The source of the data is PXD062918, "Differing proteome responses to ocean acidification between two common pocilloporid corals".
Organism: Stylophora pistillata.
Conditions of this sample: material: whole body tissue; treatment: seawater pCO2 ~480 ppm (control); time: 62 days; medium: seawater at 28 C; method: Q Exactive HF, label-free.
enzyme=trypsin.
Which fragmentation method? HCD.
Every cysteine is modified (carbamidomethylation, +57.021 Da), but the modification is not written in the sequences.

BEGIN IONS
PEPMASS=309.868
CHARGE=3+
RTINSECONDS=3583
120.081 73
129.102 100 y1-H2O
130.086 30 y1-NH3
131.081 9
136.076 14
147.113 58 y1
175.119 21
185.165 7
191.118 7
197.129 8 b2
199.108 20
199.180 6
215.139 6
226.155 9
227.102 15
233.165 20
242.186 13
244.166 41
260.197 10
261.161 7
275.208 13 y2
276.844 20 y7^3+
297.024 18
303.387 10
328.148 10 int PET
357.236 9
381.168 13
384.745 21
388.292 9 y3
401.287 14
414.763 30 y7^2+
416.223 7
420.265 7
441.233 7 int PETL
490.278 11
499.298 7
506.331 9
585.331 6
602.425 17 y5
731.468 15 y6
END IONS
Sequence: VPETLLKK
Conf.: 99%
PTMs: none; Formula: C43H78N10O12; Bond coverage: 6 of 7; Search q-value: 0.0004; Neutral mass: 926.582 Da